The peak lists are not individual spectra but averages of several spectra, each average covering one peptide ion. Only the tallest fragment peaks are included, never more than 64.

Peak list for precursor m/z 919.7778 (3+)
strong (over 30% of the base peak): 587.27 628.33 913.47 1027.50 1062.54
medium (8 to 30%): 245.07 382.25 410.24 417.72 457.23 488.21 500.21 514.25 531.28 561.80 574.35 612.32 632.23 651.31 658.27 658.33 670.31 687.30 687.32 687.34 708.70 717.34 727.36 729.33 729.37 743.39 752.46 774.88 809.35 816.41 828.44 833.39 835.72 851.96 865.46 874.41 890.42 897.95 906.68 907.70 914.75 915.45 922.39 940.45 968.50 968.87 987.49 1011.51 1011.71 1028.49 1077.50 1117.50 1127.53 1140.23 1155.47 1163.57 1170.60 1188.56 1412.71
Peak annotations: {"531.28": "y6", "628.33": "y7 +P", "729.37": "y8 +T", "816.41": "y9 +S", "913.47": "y10 +P", "457.23": "y10²⁺", "1027.50": "y11 +N", "514.25": "y11²⁺", "488.21": "b5", "587.27": "b6 +V", "874.41": "b8 +TW", "987.49": "b9 +I", "561.80": "y12-H2O²⁺", "1077.50": "y20-NH3²⁺", "670.31": "b7-H2O", "1028.49": "y11 13C"}
Assignment: LGDAMVTWIEAWDELNPSTPAAANGK
Assignment confidence: 0.90
Modified residues: none; Formula: C122H185N31O40S; Calculated monoisotopic mass: 2756.3116 Da; Explained intensity: 39%; Cleavages seen: 10 of 25; Source protein: Probable UDP-arabinopyranose mutase 1 (UPTG, P80607); Protein's organism: Zea mays; Residues the ladder does not order: L1-M5, T7-W8, E10-L15, A21-K26

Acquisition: Sample: Zea mays. Note that fragmentation was by CID.